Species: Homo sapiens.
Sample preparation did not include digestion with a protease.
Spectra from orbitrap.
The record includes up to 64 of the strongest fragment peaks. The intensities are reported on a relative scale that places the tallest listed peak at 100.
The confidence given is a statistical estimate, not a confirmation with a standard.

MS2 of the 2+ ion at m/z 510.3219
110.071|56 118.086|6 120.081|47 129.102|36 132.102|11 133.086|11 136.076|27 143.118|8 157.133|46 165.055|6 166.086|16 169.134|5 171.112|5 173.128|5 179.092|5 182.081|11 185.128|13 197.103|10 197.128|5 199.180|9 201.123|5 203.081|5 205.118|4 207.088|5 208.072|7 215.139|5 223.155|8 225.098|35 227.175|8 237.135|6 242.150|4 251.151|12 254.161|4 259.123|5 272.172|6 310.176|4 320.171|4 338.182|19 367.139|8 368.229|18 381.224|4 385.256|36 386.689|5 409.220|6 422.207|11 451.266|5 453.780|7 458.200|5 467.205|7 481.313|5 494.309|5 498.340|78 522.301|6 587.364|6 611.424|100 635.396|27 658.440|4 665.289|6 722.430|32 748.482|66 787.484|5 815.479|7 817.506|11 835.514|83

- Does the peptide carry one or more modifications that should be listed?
  No.

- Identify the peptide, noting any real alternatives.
  ALSHLLPRL
Estimated probability: 0.99

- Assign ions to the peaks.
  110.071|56 [imm. H] 118.086|6 [unassigned] 120.081|47 [unassigned] 129.102|36 [unassigned] 132.102|11 [y1] 133.086|11 [unassigned] 136.076|27 [unassigned] 143.118|8 [unassigned] 157.133|46 [a2] 165.055|6 [unassigned] 166.086|16 [unassigned] 169.134|5 [unassigned] 171.112|5 [unassigned] 173.128|5 [internal-LS-CO] 179.092|5 [unassigned] 182.081|11 [unassigned] 185.128|13 [b2] 197.103|10 [internal-SH-CO] 197.128|5 [unassigned] 199.180|9 [internal-LL-CO] 201.123|5 [internal-LS] 203.081|5 [unassigned] 205.118|4 [unassigned] 207.088|5 [internal-SH-H2O] 208.072|7 [unassigned] 215.139|5 [unassigned] 223.155|8 [internal-HL-CO] 225.098|35 [internal-SH] 227.175|8 [internal-LL] 237.135|6 [unassigned] 242.150|4 [unassigned] 251.151|12 [internal-HL] 254.161|4 [internal-PR] 259.123|5 [unassigned] 272.172|6 [unassigned] 310.176|4 [unassigned] 320.171|4 [internal-LSH-H2O] 338.182|19 [internal-LSH] 367.139|8 [unassigned] 368.229|18 [y3-NH3] 381.224|4 [a4] 385.256|36 [y3] 386.689|5 [unassigned] 409.220|6 [b4] 422.207|11 [unassigned] 451.266|5 [internal-LSHL] 453.780|7 [unassigned] 458.200|5 [unassigned] 467.205|7 [unassigned] 481.313|5 [y4-NH3] 494.309|5 [a5] 498.340|78 [y4] 522.301|6 [b5] 587.364|6 [unassigned] 611.424|100 [y5] 635.396|27 [unassigned] 658.440|4 [unassigned] 665.289|6 [unassigned] 722.430|32 [unassigned] 748.482|66 [y6] 787.484|5 [unassigned] 815.479|7 [unassigned] 817.506|11 [y7-H2O] 835.514|83 [y7]

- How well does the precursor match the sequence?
  Computed m/z 510.3217, giving +0.5 ppm error.

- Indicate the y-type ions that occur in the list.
  y1, y3, y4, y5, y6 and y7.